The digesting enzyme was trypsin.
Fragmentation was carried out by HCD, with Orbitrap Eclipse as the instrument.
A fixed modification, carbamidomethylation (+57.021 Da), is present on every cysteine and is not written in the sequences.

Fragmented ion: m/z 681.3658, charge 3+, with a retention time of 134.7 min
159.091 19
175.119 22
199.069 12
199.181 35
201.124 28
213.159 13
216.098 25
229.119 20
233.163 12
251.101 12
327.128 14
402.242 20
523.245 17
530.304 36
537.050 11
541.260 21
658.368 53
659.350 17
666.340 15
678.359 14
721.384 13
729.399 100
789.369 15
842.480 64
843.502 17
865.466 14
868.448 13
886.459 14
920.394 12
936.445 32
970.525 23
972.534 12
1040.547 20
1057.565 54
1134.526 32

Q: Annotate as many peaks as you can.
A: 175.119 is y1; 199.069 is b2-H2O; 201.124 is internal-LD-CO; 216.098 is internal-SQ; 229.119 is internal-LD; 327.128 is b3-H2O; 402.242 is y3; 530.304 is y4; 541.260 is b5-H2O; 658.368 is y5; 729.399 is y6; 842.480 is y7; 868.448 is b8-H2O; 886.459 is b8; 970.525 is y8; 1040.547 is y9-NH3; 1057.565 is y9

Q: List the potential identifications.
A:
  ESQTLLDVVSQLAQQNLR [almost certain]

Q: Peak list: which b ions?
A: b8.